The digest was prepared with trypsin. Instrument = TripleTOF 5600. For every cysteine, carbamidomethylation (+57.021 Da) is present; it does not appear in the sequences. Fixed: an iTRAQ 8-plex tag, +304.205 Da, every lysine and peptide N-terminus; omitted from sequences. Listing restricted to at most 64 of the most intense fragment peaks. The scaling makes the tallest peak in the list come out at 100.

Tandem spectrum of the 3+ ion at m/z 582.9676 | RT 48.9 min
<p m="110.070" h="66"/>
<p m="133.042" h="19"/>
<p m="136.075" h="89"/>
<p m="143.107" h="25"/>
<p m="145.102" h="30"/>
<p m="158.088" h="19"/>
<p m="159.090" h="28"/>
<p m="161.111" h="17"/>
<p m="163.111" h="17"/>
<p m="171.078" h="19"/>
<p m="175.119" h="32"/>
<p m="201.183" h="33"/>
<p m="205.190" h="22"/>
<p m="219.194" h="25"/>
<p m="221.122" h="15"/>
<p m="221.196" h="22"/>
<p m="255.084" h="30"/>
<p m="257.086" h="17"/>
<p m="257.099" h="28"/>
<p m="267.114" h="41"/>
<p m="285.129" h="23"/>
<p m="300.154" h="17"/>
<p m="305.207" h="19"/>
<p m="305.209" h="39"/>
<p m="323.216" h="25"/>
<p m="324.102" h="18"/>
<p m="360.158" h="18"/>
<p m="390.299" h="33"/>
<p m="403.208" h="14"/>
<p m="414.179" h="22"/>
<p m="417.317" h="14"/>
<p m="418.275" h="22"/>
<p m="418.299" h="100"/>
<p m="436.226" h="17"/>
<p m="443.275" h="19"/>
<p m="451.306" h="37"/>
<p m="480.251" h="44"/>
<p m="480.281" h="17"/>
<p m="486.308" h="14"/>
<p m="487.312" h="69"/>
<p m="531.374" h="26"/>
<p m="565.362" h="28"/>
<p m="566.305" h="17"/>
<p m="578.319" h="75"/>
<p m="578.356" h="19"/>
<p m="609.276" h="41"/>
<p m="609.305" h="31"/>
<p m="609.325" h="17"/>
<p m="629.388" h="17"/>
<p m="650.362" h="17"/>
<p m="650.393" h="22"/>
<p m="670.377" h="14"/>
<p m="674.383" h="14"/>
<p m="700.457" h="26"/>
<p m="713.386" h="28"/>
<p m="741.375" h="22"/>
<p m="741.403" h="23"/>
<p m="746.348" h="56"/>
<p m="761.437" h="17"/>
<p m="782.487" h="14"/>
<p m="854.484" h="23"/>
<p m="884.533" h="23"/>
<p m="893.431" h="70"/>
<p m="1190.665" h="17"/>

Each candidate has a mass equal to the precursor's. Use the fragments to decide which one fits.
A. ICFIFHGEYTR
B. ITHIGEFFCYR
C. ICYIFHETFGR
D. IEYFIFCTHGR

Answer C: ICYIFHETFGR. b and y ions matched to peaks: 3 for A, 2 for B, 9 for C and 2 for D.

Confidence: 0.99
Explained peaks: 110.07 = H immonium | 136.08 = Y immonium | 175.12 = y1 | 390.30 = a1 | 414.18 = internal FHE | 418.30 = b1 | 480.25 = y4 | 578.32 = b2 | 609.31 = y5 | 713.39 = a3 | 741.40 = b3 | 746.35 = y6 | 854.48 = b4 | 893.43 = y7